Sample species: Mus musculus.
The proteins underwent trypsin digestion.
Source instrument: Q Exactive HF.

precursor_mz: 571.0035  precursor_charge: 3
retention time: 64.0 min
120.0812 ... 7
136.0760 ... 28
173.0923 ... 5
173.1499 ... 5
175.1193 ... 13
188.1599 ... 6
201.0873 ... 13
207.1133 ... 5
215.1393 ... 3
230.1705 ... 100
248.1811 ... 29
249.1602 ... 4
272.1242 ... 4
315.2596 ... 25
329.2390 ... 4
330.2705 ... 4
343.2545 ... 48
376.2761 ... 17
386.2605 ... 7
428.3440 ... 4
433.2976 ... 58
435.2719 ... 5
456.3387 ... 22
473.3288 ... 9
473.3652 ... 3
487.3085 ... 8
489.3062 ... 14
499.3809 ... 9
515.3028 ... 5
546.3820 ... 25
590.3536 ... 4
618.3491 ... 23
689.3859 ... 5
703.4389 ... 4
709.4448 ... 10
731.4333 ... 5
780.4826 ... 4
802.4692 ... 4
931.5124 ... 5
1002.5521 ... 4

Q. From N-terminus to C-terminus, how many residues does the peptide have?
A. It contains 11 residues.

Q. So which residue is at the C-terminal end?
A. The residue is lysine (K).

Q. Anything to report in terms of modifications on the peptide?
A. Yes - a TMT 6/10/11-plex tag on K2 and a TMT 6/10/11-plex tag on K11.

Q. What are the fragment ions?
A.
m/z 376.2761: y1 +K(+229.16)
m/z 433.2976: y2 +G
m/z 546.3820: y3 +L
m/z 709.4448: y4 +Y
m/z 780.4826: y5 +A
m/z 489.3062: b2 +MK(+229.16)
m/z 618.3491: b3 +E
m/z 731.4333: b4 +I
m/z 802.4692: b5 +A
m/z 931.5124: b6 +E
m/z 1002.5521: b7 +A
m/z 590.3536: a3
m/z 703.4389: a4
m/z 272.1242: int. AEA
m/z 136.0760: immonium Y
m/z 230.1705: tag ion

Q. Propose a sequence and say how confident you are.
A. MK(+229.16)EIAEAYLGK(+229.16) - very likely, 90%

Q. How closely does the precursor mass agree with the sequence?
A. The calculated m/z equals 571.0003; accordingly, the error equals +5.5 ppm.